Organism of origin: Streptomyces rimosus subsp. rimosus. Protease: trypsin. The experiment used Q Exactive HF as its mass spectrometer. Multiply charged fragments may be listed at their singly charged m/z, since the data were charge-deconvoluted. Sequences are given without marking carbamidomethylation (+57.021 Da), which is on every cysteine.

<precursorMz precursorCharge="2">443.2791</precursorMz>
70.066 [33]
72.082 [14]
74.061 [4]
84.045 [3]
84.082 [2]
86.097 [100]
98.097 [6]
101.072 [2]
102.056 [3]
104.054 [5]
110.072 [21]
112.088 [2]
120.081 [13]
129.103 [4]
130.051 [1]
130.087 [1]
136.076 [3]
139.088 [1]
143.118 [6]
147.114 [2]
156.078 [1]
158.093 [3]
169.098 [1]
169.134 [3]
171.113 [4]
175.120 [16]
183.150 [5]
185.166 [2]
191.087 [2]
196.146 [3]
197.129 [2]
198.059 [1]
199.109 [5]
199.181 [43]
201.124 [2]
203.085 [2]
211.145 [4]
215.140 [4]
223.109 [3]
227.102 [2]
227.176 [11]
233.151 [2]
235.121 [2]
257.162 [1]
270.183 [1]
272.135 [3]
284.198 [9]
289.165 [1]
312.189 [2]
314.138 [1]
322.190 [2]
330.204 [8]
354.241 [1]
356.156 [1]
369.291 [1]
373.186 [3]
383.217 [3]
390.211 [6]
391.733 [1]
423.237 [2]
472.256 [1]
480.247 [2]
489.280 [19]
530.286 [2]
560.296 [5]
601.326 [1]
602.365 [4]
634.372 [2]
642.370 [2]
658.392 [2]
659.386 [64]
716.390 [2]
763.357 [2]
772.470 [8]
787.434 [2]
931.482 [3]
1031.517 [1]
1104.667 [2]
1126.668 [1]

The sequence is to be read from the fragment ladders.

A precursor at m/z 443.2791 with charge 2+ means a neutral mass of 884.544 Da.

Stepping through the y ions from the C-terminus, beginning from water plus a proton (19.018):
y1 175.120: +156.102 = R
y2 289.165: +114.045 = N
y3 390.211: +101.046 = T
y4 489.280: +99.069 = V
y5 602.365: +113.085 = L/I
y6 659.386: +57.021 = G
y7 772.470: +113.084 = L/I
Remainder from the last y ion to MH+: 113.08 = L/I

Reading the b ions from the N-terminus, with a proton (1.007) as the start:
b2 227.176: +226.169 = a mass that would fit L/I + L/I
b3 284.198: +57.022 = G

The matched peptide reads LLGIVTNR and has a calculated mass of 884.544 Da. The masses do not tell L from I, so that choice is not read from the ladders.

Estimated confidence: 0.99
Identified fragments: 72.082 Imm-V, 74.061 Imm-T, 86.097 Imm-L/I, 112.088 Imm-R-NH3, 143.118 internal-LG-CO, 158.093 y1-NH3, 171.113 internal-LG, 175.120 y1, 199.181 a2, 201.124 internal-VT, 227.176 b2, 270.183 internal-GIV, 272.135 y2-NH3, 284.198 b3, 289.165 y2, 373.186 y3-NH3, 390.211 y3, 472.256 y4-NH3, 489.280 y4, 602.365 y5, 659.386 y6, 772.470 y7